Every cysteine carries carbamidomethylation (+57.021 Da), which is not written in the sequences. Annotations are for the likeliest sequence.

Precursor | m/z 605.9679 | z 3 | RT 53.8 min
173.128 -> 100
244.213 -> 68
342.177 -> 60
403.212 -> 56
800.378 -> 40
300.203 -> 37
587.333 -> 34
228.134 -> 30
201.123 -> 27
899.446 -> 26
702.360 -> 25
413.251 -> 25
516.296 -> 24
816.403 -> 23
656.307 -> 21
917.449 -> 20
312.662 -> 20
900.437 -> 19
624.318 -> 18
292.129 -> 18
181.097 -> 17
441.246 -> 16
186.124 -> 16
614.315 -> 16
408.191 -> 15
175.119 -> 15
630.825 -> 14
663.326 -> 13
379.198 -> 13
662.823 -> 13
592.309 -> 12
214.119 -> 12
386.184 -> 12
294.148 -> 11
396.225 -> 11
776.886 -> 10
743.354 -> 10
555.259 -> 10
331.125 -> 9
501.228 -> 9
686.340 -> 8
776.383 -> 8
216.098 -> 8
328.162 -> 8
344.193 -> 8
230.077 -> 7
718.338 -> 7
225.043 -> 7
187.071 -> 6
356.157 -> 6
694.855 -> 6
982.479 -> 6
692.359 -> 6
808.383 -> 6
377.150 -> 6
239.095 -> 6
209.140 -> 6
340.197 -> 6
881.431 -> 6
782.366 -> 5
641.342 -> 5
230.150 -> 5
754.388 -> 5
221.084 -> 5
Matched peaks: y1 = 175.119, y3 = 403.212, y4 = 516.296, y5 = 587.333, y6 = 702.360, y7 = 816.403, y8 = 917.449, b2 = 186.124, b5 = 501.228, b6 = 614.315, b7 = 743.354, b8 = 800.378, b9 = 899.446, y3-NH3 = 386.184, b8-H2O = 782.366, b9-H2O = 881.431, b10-H2O = 982.479, internal TND = 331.125
Peptide call: KGEGEIEGVTNDALPMR (confident, 99%)
PTMs: none | Chemical formula: C75H126N22O28S | Calculated mass: 1814.8833 Da | Precursor error: -0.8 ppm | Cleavages seen: 12 of 16 | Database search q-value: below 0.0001 | Precursor neutral mass: 1814.882 Da

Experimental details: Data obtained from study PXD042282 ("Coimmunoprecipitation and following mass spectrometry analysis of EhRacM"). Sample: Entamoeba histolytica HM-1:IMSS. Conditions of this sample: strain: HM-1:IMSS; material: trophozoites; genotype: empty vector (pEhEx-HA mock); treatment: DSP crosslinking; medium: BIS medium; extract: anti-HA co-immunoprecipitation eluate. The protein sample was treated with trypsin for digestion. Spectra were acquired on Orbitrap Fusion Lumos.